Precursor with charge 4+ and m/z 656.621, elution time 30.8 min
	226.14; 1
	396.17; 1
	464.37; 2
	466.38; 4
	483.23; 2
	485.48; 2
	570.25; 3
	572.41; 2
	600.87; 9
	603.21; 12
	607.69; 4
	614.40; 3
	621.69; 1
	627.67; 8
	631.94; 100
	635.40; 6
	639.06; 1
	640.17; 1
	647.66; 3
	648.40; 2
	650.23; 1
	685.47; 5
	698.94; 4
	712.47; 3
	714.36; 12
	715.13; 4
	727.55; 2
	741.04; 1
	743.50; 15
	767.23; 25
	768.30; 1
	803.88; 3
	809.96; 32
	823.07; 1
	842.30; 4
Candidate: VPQASPRPYSSGPVGSEK(+229.16)PPK(+229.16), very strong
PTMs: a TMT 6/10/11-plex tag on K18 and a TMT 6/10/11-plex tag on K21 | Calculated monoisotopic mass: 2622.4535 Da | Cleavages seen: 11 of 20 | From protein: Kalirin (Kalrn, A2CG49) | Position in protein: 2229-2249
Ions assigned: 809.96 (y19^3); 767.23 (y18^3); 743.50 (y17^3); 714.36 (y16^3); 600.87 (y7^2); 698.94 (y9^2); 842.30 (y20^3); 466.38 (b5-NH3); 614.40 (b12^2); 570.25 (y3); 712.47 (b14^2); 572.41 (y6^2); 464.37 (y4^2); 485.48 (y10^3)

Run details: Derived from Mus musculus. The peptides come from proteins digested with trypsin. Peptides were fragmented with CID. Fragments were measured at unit resolution, so match them within 0.5 m/z.